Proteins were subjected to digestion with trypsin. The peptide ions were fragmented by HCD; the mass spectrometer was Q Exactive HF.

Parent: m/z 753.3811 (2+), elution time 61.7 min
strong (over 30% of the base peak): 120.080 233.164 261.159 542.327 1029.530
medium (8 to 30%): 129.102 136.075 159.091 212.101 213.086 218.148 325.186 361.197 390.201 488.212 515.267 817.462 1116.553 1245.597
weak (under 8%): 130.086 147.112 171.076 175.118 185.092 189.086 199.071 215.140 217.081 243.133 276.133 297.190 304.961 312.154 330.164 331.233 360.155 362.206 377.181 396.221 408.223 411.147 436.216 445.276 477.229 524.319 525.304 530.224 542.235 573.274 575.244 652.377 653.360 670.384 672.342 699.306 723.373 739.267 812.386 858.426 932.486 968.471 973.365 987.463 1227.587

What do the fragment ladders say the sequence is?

The precursor's neutral mass is 1504.748 Da, given m/z 753.3811 and charge 2+.

The y series is read from the C-terminus and starts from water plus a proton (19.018):
y1 147.112: +128.094 = K
y2 218.148: +71.036 = A
y3 331.233: +113.085 = L/I
y4 445.276: +114.043 = N
y5 542.327: +97.051 = P
y6 670.384: +128.057 = Q
y7 817.462: +147.078 = F
y8 932.486: +115.024 = D
y9 1029.530: +97.044 = P
y10 1116.553: +87.023 = S
y11 1245.597: +129.044 = E
Difference between MH+ and the last y ion: 260.16 = a gap consistent with F + L/I

b series, read from the N-terminus, starting from a proton (1.007):
b2 261.159: +260.152 = a gap consistent with F + L/I
b3 390.201: +129.042 = E
b4 477.229: +87.028 = S

The steps fix {260.152}ESPDFQPNLAK, where a mass stands for residues that they leave open. L stands for leucine or isoleucine, which have the same mass.

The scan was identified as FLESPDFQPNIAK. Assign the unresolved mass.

Gap 260.152 -> FL (260.152)
The whole peptide comes to 1504.756 Da, against 1504.748 measured.

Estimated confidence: very high, 99%
Assigned peaks:
147.112: y1
218.148: y2
331.233: y3
445.276: y4
542.327: y5
670.384: y6
817.462: y7
932.486: y8
1029.530: y9
515.267: y9 2+
1116.553: y10
1245.597: y11
261.159: b2
390.201: b3
477.229: b4
129.102: y1-H2O
130.086: y1-NH3
525.304: y5-NH3
653.360: y6-NH3
1227.587: y11-H2O
233.164: a2
362.206: a3
185.092: internal-SP
189.086: internal-ES-CO
199.071: internal-ES-H2O
212.101: internal-PN
213.086: internal-PD
215.140: internal-LE-CO
217.081: internal-ES
243.133: internal-LE
276.133: internal-FQ
312.154: internal-LES-H2O
325.186: internal-PNI
330.164: internal-LES
360.155: internal-PDF
396.221: internal-PNIA
488.212: internal-PDFQ
699.306: internal-PDFQPN
120.080: F immonium
Likely interfering peptide: VYKEEWVPDWR, 2+, precursor 753.87. Ions: y1 175.118, y2 361.197, y4 573.274, y5 672.342, y6 858.426, y7 987.463